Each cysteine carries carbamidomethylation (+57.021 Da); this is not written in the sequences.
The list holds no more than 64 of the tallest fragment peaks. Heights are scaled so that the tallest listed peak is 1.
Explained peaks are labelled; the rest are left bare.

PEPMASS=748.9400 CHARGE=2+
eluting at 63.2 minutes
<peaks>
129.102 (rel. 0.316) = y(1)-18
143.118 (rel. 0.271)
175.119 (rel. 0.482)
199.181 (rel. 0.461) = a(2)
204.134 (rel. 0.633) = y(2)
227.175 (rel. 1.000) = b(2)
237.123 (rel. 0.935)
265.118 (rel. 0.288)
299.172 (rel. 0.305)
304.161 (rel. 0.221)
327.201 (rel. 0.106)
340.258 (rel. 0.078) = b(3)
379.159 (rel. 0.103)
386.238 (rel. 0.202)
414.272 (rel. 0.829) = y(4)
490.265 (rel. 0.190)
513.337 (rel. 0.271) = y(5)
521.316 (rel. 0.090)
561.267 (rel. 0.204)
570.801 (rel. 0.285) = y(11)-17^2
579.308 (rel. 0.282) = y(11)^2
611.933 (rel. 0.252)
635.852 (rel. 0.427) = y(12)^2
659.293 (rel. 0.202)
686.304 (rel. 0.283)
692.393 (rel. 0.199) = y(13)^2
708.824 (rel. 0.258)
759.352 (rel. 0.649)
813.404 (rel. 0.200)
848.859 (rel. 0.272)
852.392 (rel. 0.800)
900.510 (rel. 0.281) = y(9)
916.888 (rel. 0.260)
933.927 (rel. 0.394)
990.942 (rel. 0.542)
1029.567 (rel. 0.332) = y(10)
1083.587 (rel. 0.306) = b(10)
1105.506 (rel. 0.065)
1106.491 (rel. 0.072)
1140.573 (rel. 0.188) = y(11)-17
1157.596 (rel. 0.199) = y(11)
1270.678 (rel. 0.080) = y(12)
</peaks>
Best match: ILIQEGSKDVPIGK
Estimated confidence: 99%
Mods: none
Calculated mass: 1495.8610 Da
Precursor error: +3.0 ppm
Backbone bonds with an ion: 8 of 13
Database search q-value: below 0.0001
Protein match: Dihydrolipoyllysine-residue acetyltransferase component of pyruvate dehydrogenase complex, mitochondrial (dlat-1, Q19749)
Residues: 134-147
Measured neutral mass: 1495.865 Da
Order not shown by the fragments: G6-D9, P11-I12, G13-K14

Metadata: The origin of the sample is Caenorhabditis elegans. Experimental condition: material: whole worms; extract: tryptic digest of worm lysate. Cleavage enzyme: trypsin. Acquired on Q Exactive.